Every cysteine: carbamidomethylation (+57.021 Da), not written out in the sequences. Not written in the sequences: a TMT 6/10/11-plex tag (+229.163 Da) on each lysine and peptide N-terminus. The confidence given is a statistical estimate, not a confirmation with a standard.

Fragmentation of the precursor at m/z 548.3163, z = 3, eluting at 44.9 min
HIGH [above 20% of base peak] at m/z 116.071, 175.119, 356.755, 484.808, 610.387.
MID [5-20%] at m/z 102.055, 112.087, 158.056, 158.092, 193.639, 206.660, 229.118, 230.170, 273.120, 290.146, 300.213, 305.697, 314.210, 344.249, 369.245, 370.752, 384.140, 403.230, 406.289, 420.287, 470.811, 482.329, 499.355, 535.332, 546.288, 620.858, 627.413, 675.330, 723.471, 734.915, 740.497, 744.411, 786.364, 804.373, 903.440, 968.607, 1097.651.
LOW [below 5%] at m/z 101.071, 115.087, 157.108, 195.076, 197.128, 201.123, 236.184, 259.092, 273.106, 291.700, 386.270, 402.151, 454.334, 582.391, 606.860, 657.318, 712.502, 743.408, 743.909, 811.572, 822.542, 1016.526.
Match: RIQLLEEELDR (prob. 0.99)
Mods: only the fixed ones; Chemical formula: C68[13C]4H124N19[15N]O23; Intensity explained: 53%; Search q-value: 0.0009; Stretches of unproven order: L5-E8
Matched peaks: 101.07 is immonium Q | 102.06 is immonium E | 112.09 is immonium R-NH3 | 157.11 is y1-H2O | 158.09 is y1-NH3 | 175.12 is y1 | 193.64 is b1++ | 201.12 is int. LD-CO | 229.12 is int. LD | 230.17 is tag ion | 259.09 is int. EE | 273.12 is y2-NH3 | 290.15 is y2 | 305.70 is b3-NH3++ | 314.21 is b3++ | 370.75 is b4++ | 386.27 is b1 | 403.23 is y3 | 482.33 is b2-NH3 | 499.36 is b2 | 610.39 is b3-NH3 | 620.86 is b8++ | 627.41 is b3 | 712.50 is a4 | 723.47 is b4-NH3 | 734.92 is b10++ | 740.50 is b4 | 903.44 is y7 | 1016.53 is y8

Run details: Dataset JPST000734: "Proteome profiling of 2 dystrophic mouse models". Source species: Mus musculus. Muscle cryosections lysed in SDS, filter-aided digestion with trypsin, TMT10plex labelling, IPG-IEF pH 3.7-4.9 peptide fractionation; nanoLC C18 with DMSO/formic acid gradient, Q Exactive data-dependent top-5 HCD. Recorded for this sample: strain: C57BL/6 background; material: tibialis anterior muscle; health: mixed: healthy and Duchenne muscular dystrophy models; multiplexed genotypes: wild type, mdx, mdx52 (3 mice each); fraction: IEF fraction 68. The peptides come from proteins digested with trypsin. Measured on Q Exactive (HCD).